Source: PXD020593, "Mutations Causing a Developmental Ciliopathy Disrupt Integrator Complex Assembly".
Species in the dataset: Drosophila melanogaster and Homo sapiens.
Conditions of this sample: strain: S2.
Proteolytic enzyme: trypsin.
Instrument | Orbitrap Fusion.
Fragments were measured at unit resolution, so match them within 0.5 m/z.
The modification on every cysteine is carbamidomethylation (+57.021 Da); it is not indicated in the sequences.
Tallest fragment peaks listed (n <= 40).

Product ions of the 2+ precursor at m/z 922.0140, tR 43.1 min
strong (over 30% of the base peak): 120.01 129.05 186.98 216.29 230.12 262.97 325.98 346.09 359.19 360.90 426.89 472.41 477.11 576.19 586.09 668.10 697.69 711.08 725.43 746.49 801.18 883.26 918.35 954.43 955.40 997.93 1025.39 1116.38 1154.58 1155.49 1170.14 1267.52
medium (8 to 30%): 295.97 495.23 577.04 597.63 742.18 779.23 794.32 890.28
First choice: DFTLVLEAPDLLEIVR, probability 90%
PTMs: none
Formula: C85H139N19O26
Calculated monoisotopic mass: 1842.0139 Da
Explained intensity: 37%
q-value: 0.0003
Protein match: Precocious dissociation of sisters 5, isoform A (pds5, A1Z8S6)
Position in protein: 372-387
Neutral mass: 1842.013 Da
Assigned peaks: y8 at 954.43 | b3-H2O at 346.09 | y10 at 1154.58 | y11 at 1267.52 | b4 at 477.11 | immonium F at 120.01 | y9 at 1025.39 | b5 at 576.19 | y10+i at 1155.49 | b2 at 262.97 | y6 at 742.18